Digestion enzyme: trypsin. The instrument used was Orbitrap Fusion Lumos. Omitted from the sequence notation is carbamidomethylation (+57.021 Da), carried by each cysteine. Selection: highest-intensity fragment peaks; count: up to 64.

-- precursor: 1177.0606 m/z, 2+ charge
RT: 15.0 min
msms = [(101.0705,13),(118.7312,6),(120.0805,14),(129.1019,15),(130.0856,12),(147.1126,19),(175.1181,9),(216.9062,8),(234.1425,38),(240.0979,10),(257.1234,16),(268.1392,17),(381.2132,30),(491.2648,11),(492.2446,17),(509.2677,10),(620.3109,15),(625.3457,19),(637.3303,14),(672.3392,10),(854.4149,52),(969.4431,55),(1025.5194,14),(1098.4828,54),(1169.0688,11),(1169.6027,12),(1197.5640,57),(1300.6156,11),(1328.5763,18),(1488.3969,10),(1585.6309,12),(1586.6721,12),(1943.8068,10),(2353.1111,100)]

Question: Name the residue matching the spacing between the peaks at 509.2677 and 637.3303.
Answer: gap=128.0626; residue=glutamine (Q); residue mass=128.0586

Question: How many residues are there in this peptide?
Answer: 21 residues.

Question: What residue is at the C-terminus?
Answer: Lysine [K].

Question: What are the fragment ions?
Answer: 101.0705: immonium Q; 120.0805: immonium F; 129.1019: y1-H2O; 130.0856: y1-NH3; 147.1126: y1; 234.1425: y2; 257.1234: int(QQ); 268.1392: b2; 381.2132: y3; 491.2648: y4-H2O; 492.2446: y4-NH3; 509.2677: y4; 620.3109: y5-NH3; 625.3457: b5; 637.3303: y5; 854.4149: b8; 969.4431: b9; 1025.5194: y9; 1098.4828: b10; 1197.5640: b11; 1328.5763: b12; 1586.6721: b15-NH3; 2353.1111: precursor

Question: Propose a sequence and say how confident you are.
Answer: (pyro)-QRFPLGGDDEVMSSTLQQFSK
Certainty: near certain, 99%

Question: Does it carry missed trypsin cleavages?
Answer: The chain stayed uncut after R2, which makes 1.

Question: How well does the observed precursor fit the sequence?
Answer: Compared with the calculated m/z (1177.0601), the error amounts to +0.4 ppm.

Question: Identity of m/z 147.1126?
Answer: Assignment for m/z 147.1126: y1, i.e. the last residue (K), charge 1+.

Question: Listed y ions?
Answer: y1, y2, y3, y4, y5 and y9.